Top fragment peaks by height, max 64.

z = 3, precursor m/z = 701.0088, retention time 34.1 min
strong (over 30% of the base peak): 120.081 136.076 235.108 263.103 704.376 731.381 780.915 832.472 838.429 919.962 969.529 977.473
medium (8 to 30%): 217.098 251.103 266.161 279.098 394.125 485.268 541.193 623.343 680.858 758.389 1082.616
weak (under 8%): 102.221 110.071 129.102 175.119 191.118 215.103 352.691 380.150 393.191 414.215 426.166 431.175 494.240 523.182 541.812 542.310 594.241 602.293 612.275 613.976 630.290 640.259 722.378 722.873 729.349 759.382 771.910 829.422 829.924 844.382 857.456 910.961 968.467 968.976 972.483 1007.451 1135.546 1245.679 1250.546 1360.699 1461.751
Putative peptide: FDYDVTDYLHKPITMSR (confidence 0.99)
Calculated mass: 2099.9986 Da
Precursor error: +2.8 ppm
Explained intensity: 89%
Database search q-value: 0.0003
Source protein: Two component transcriptional regulator, LytTR family (Celly_0312, F0RHN8)
Organism: Cellulophaga lytica
Precursor neutral mass: 2100.005 Da
Termini: one end was not made by the enzyme
Interpreted peaks:
ion	m/z
immonium H	110.071
immonium F	120.081
immonium Y	136.076
y1	175.119
internal-DV	215.103
a2	235.108
internal-DY-CO	251.103
b2	263.103
internal-HK	266.161
internal-DY	279.098
y6++	352.691
y3	393.191
internal-DYD	394.125
internal-YLH	414.215
b3	426.166
internal-DVTD	431.175
y8++	485.268
y4	494.240
b4-H2O	523.182
b4	541.193
y9++	541.812
internal-YLHK	542.310
y10++	623.343
b5	640.259
y11++	680.858
y6	704.376
y12-H2O++	722.378
y12-NH3++	722.873
y12++	731.381
y13-H2O++	771.910
y13++	780.915
y14-H2O++	829.422
y14-H2O++ isotope	829.924
y7	832.472
y14++	838.429
y15-H2O++	910.961
y15++	919.962
y16-H2O++	968.467
y16-H2O++ isotope	968.976
y8	969.529
y16++	977.473
y9	1082.616
y10	1245.679
y11	1360.699
y12	1461.751

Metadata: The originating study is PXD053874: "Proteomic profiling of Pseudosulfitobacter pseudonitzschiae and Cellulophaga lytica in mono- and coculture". Species listed for the study: Cellulophaga lytica and Pseudosulfitobacter pseudonitzschiae. Experimental condition: material: cells from agar colonies; medium: RMAR agar (1.2% agar). The digestion used trypsin. The mass spectrometer used was Orbitrap Exploris 480, with HCD as the fragmentation method.